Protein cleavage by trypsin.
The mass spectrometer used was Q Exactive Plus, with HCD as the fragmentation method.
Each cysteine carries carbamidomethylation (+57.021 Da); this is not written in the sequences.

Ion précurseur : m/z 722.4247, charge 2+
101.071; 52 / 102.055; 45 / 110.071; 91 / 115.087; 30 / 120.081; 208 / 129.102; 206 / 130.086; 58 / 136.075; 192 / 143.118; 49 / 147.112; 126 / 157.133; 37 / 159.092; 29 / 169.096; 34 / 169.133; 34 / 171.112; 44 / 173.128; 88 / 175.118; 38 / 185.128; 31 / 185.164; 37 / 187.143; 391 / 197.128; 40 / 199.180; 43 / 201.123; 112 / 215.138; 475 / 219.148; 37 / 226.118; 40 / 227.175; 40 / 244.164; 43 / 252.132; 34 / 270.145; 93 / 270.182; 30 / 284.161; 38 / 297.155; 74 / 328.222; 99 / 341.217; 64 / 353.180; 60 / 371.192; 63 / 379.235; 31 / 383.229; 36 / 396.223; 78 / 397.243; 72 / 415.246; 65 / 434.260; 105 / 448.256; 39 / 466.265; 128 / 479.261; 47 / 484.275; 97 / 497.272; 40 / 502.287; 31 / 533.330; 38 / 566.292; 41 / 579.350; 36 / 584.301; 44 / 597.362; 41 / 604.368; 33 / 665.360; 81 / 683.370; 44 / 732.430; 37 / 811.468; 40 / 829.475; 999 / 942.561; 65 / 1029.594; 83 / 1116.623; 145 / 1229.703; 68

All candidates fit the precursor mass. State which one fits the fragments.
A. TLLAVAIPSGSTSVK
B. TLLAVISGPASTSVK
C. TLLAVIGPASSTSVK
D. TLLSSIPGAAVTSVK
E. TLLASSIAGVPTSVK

Candidate D: TLLSSIPGAAVTSVK.

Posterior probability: 99%
Matched peaks: y1 at 147.112 | y4 at 434.260 | y5 at 533.330 | y6 at 604.368 | y8 at 732.430 | y9 at 829.475 | y9++ at 415.246 | y10 at 942.561 | y11 at 1029.594 | y12 at 1116.623 | y13 at 1229.703 | b2 at 215.138 | b3 at 328.222 | b5 at 502.287 | y1-H2O at 129.102 | y1-NH3 at 130.086 | y9-H2O at 811.468 | b2-H2O at 197.128 | b4-H2O at 397.243 | b5-H2O at 484.275 | b6-H2O at 597.362 | a2 at 187.143 | internal AV-CO at 143.118 | internal AV at 171.112 | internal LS-CO at 173.128 | internal LL-CO at 199.180 | internal LS at 201.123 | internal PGA at 226.118 | internal LL at 227.175 | internal PGAA at 297.155 | internal PGAAV at 396.223 | internal PGAAVT at 497.272